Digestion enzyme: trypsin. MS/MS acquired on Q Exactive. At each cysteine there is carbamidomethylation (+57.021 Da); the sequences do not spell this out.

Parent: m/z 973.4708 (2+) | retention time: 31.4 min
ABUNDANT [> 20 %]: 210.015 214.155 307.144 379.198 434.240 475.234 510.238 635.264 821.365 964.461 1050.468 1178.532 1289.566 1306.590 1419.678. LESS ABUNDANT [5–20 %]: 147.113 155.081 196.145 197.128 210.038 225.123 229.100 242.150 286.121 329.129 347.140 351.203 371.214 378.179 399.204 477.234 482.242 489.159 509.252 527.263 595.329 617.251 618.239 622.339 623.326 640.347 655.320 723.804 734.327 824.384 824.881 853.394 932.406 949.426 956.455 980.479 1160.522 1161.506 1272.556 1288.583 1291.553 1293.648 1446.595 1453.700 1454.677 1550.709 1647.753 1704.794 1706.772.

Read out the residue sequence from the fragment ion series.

Precursor at m/z 973.4708 and 2+, hence neutral mass 1944.927 Da.

The y ladder begins at 19.018 (water plus a proton) and is read from the C-terminus:
y1 147.113: +128.095 = K
y2 307.144: +160.031 = C(+57.02)
y3 378.179: +71.035 = A
y4 475.234: +97.055 = P
y5 635.264: +160.030 = C(+57.02)
y6 734.327: +99.063 = V
y7 821.365: +87.038 = S
y8 949.426: +128.061 = Q
y9 1050.468: +101.042 = T
y10 1178.532: +128.064 = Q
y11 1306.590: +128.058 = Q
y12 1419.678: +113.088 = L/I
y13 1550.709: +131.031 = M
y14 1647.753: +97.044 = P
y15 1704.794: +57.041 = G
From: last y ion; to: whole peptide (MH+); difference: 241.14 = a gap, perhaps L/I + Q

b ladder as read from the N-terminus, with a proton (1.007) as the base:
b2 242.150: +241.143 = a gap, perhaps L/I + Q
b? 527.263: +285.113 = a stretch that the mass alone does not identify
b? 640.347: +113.084 = L/I

Result: [gap 241.143]GPMLQQTQSVCPACK, incomplete where a mass is shown. I and L are not distinguished.

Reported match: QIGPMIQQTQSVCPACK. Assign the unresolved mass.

QI weighs 241.143, for the gap of 241.143.
Whole peptide: calculated 1944.922 Da, measured 1944.927.

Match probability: 0.99
Identified fragments: 147.113 (y1), 155.081 (int. GP), 214.155 (a2), 225.123 (b2-NH3), 229.100 (int. PM), 242.150 (b2), 286.121 (int. GPM), 307.144 (y2), 329.129 (int. CPA), 347.140 (int. SVC), 378.179 (y3), 379.198 (b4-NH3), 399.204 (int. IGPM), 475.234 (y4), 489.159 (int. CPAC), 509.252 (b5-H2O), 510.238 (b5-NH3), 527.263 (b5), 618.239 (y5-NH3), 622.339 (b6-H2O), 623.326 (b6-NH3), 635.264 (y5), 640.347 (b6), 734.327 (y6), 821.365 (y7), 824.384 (y14++), 824.881 (y14++ isotope), 932.406 (y8-NH3), 949.426 (y8), 964.461 (prec-H2O++), 980.479 (b9-NH3), 1050.468 (y9), 1160.522 (y10-H2O), 1161.506 (y10-NH3), 1178.532 (y10), 1288.583 (y11-H2O), 1289.566 (y11-NH3), 1293.648 (b12-H2O), 1306.590 (y11), 1419.678 (y12), 1453.700 (b13-H2O), 1454.677 (b13-NH3), 1550.709 (y13), 1647.753 (y14), 1704.794 (y15)